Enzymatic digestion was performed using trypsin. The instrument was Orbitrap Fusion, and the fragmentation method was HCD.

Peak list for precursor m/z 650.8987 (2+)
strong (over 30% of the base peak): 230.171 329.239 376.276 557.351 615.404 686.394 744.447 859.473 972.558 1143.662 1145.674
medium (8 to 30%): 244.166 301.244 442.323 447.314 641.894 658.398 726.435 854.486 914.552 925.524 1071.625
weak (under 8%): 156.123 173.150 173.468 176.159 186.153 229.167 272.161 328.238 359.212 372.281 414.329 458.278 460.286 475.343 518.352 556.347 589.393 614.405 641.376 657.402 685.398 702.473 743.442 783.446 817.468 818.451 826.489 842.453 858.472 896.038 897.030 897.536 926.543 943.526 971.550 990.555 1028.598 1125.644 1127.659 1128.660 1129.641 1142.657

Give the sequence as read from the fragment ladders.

The precursor ion (m/z 650.8987, charge 2+) has a neutral mass of 1299.783 Da.

Stepping through the y ions from the C-terminus, beginning from water plus a proton (19.018):
y1 376.276: +357.258 = K(+229.16)
y2 447.314: +71.038 = A
y3 518.352: +71.038 = A
y4 615.404: +97.052 = P
y5 744.447: +129.043 = E
y6 859.473: +115.026 = D
y7 972.558: +113.085 = L/I
Last y -> MH+ (whole peptide): 328.23 = V with the terminal +229.16

b ladder from the N-terminus, baseline proton = 1.007:
b1 329.239: +328.232 = V with the terminal +229.16
b2 442.323: +113.084 = L/I
b3 557.351: +115.028 = D
b4 686.394: +129.043 = E
b5 783.446: +97.052 = P
b6 854.486: +71.040 = A
b7 925.524: +71.038 = A
What is left from the last b ion to MH+ less water: 357.26 = K(+229.16)

With a calculated mass of 1299.780 Da, (tmt)-VLDEPAAK(tmt) is the matched peptide. The ladders do not distinguish L from I.

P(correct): 0.99
Fragment matches: 376.276 [y1]; 447.314 [y2]; 518.352 [y3]; 615.404 [y4]; 744.447 [y5]; 859.473 [y6]; 972.558 [y7]; 329.239 [b1]; 442.323 [b2]; 557.351 [b3]; 686.394 [b4]; 783.446 [b5]; 854.486 [b6]; 925.524 [b7]; 726.435 [y5-H2O]; 842.453 [y6-NH3]; 301.244 [a1]; 414.329 [a2]; 658.398 [a4]; 826.489 [a6]; 641.894 [parent-H2O^2]; 230.171 [whole tag]